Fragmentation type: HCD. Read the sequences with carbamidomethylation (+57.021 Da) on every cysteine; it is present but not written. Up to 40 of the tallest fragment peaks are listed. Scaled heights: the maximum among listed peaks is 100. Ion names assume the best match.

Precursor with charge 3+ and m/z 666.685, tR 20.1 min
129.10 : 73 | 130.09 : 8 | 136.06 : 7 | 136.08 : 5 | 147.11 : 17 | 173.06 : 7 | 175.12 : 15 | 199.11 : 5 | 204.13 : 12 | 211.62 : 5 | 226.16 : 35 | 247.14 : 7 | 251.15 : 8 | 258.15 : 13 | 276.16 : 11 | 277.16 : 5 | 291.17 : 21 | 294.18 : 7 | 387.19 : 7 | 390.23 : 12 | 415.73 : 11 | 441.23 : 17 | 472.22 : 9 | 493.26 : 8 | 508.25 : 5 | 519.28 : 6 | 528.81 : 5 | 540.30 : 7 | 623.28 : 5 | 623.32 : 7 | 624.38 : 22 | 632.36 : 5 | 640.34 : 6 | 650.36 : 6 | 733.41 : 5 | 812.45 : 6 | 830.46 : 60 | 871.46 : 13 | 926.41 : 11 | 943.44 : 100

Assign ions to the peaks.
147.11 y1
204.13 y2
291.17 y3
390.23 y4
519.28 y5
632.36 y6
733.41 y7
830.46 y8
415.73 y8^2
211.62 b4^2
493.26 b5
247.14 b5^2
640.34 b6
943.44 b9
472.22 b9^2
129.10 y1-18
130.09 y1-17
812.45 y8-18
926.41 b9-17
199.11 PT internal
226.16 PK internal
441.23 PTIE internal
540.30 PTIEV internal

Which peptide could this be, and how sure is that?
RGHAAFTSDPKPTIEVSGK
Match confidence: high
Not ruled out: none

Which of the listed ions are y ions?
y1, y2, y3, y4, y5, y6, y7 and y8.

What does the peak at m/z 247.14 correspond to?
m/z 247.14 represents b5^2, namely the first 5 residues (RGHAA), charge 2+.

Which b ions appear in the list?
b4, b5, b6 and b9.